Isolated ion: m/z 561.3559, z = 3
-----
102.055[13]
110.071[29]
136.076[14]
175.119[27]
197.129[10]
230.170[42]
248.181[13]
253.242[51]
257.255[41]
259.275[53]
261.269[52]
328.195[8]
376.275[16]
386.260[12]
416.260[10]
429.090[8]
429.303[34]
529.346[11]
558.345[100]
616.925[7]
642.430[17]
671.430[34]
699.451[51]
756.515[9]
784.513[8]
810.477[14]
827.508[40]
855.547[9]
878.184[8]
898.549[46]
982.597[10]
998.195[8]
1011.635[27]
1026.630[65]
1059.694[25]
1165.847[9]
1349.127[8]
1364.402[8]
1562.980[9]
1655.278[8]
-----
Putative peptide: AK[+229.1629]ELLAQGLLLQR (almost certain)
Modifications: a TMT 6/10/11-plex tag on K2
Explained intensity: 51%
Measured neutral mass: 1681.046 Da
Explained peaks:
558.345 b3
699.451 y6
898.549 y8
230.170 whole tag
827.508 y7
671.430 b4
429.303 b2
175.119 y1
1011.635 y9
642.430 y5
810.477 y7-NH3
102.055 imm E
529.346 y4
416.260 y3
756.515 a5
855.547 b6
784.513 b5

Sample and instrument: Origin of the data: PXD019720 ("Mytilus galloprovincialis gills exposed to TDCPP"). The sample material stems from Mytilus galloprovincialis. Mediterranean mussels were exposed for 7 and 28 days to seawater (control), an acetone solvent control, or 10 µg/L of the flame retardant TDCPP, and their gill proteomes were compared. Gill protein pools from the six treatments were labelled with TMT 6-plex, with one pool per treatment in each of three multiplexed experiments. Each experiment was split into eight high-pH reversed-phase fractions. Experimental condition: run type: fraction series; material: gills; mixed conditions: control, solvent control (acetone) and TDCPP 10 µg/L at 7 and 28 days; extract: high pH reversed-phase peptide fraction; fraction: fraction 7. Protease: trypsin. MS/MS acquired on LTQ Orbitrap Elite.